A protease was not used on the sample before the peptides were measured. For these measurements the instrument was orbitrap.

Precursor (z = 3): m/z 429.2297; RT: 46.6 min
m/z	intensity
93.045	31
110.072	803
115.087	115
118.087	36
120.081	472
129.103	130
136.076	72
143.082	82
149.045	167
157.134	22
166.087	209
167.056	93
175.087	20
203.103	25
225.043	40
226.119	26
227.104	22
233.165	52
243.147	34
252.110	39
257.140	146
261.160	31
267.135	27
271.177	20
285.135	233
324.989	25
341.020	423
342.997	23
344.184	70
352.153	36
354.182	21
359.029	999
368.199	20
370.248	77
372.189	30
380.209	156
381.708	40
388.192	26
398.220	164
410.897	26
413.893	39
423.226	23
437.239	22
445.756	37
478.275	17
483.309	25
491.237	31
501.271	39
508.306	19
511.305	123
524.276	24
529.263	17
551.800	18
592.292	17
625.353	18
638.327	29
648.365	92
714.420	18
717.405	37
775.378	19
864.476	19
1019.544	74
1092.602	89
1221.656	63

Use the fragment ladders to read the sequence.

The precursor is at m/z 429.2297, its charge is 3+, and its neutral mass is 1284.667 Da.

y-ion ladder, read starting at the C-terminus, from H2O plus a proton (19.018):
y1 166.087: +147.069 = F
y2 267.135: +101.048 = T
y4 524.276: +257.141 = maybe E + K, or R + T; order not shown
y6 775.378: +251.102 = maybe H + N; order not shown
What is left from the last y ion to MH+: 510.30 = an unresolved gap

Reading from the N-terminal end, the b series starts at a proton (1.007):
b2 285.135: +284.128 = maybe F + H; order not shown
b3 398.220: +113.085 = L/I
b4 511.305: +113.085 = L/I
b5 648.365: +137.060 = H
b? 1019.544: +371.179 = an unresolved gap
Remainder from the last b ion to MH+ minus water: 248.12 = maybe F + T; order not shown

The complement of y 524.276 lies 114.04 from b 648.365: N

These singly charged ions give only part of the sequence: <gap 284.128>LLHN<gap 257.141>TF. L = Leu or Ile.

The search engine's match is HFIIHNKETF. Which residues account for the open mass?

- HF: calculated 284.127, observed 284.128
- KE: calculated 257.138, observed 257.141
The whole peptide comes to 1284.662 Da, against 1284.667 measured.

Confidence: 99%
Explained peaks: Imm-H 110.072 | Imm-F 120.081 | y(1) 166.087 | internal FI-CO 233.165 | internal NK 243.147 | internal HN 252.110 | a(2) 257.140 | internal FI 261.160 | y(2) 267.135 | b(2) 285.135 | internal NKE 372.189 | b(3)-H2O 380.209 | b(6)(2+) 381.708 | y(6)(2+) 388.192 | b(3) 398.220 | precursor-H2O(3+) 423.226 | b(7)-NH3(2+) 437.239 | b(7)(2+) 445.756 | a(4) 483.309 | y(8)(2+) 501.271 | b(4) 511.305 | y(4) 524.276 | b(9)-H2O(2+) 551.800 | b(5) 648.365 | y(6) 775.378 | b(8) 1019.544